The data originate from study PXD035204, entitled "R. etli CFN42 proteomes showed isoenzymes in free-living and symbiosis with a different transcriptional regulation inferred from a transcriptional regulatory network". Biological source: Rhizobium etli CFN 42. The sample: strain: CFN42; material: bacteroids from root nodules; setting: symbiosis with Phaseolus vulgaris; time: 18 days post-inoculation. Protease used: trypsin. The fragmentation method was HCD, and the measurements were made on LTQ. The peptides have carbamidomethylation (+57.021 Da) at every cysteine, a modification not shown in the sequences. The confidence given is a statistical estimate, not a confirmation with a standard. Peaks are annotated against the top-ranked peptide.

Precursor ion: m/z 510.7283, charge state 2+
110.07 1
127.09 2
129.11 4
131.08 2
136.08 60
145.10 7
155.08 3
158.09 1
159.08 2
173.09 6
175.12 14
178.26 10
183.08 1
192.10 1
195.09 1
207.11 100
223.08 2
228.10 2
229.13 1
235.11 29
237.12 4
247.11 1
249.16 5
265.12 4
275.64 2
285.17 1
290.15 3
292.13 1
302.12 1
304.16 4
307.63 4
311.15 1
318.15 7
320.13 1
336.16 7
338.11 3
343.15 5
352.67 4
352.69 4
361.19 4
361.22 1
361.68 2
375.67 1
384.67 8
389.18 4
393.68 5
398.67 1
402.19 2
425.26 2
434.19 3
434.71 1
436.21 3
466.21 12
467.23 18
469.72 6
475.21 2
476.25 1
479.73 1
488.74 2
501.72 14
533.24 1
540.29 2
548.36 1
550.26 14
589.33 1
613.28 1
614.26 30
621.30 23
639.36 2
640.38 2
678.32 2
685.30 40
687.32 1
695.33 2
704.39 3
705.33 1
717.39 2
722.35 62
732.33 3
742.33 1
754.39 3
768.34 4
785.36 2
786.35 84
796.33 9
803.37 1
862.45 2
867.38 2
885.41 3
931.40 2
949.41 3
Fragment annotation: 175.12 (y1+ +R); 304.16 (y2+ +E); 467.23 (y3+ +Y); 614.26 (y4+ +M(ox)); 307.63 (y4++); 685.30 (y5+ +A); 343.15 (y5++); 786.35 (y6+ +T); 393.68 (y6++); 949.41 (y7+ +Y); 475.21 (y7++); 235.11 (b2+ +AY); 336.16 (b3+ +T); 158.09 (y1-NH3+); 550.26 (y4-CH4SO+); 275.64 (y4-CH4SO++); 621.30 (y5-CH4SO+); 311.15 (y5-CH4SO++); 722.35 (y6-CH4SO+); 768.34 (y6-H2O+); 361.68 (y6-CH4SO++); 384.67 (y6-H2O++); 885.41 (y7-CH4SO+); 931.40 (y7-H2O+); 466.21 (y7-H2O++); 318.15 (b3-H2O+); 389.18 (b4-H2O+); 207.11 (a2+); 501.72 (parent-H2O++); 145.10 (TA-CO internal); 155.08 (TA-H2O internal); 173.09 (TA internal); 237.12 (YT-CO internal); 247.11 (YT-H2O internal); 265.12 (YT internal); 302.12 (TAM(ox)-H2O internal); 320.13 (TAM(ox) internal); 136.08 (immonium Y)
Candidate peptides:
1. AYTAM(ox)YER (very strong, 99%)
Modifications: oxidation on M5 | Formula: C44H65N11O15S | Theoretical neutral mass: 1019.4382 Da | Matched intensity: 82% | From protein: Monophenol monooxygenase protein (RHE_PD00076, Q8KIL0) | Protein's organism: Rhizobium etli | Precursor neutral mass: 1019.442 Da | Order not shown by the fragments: none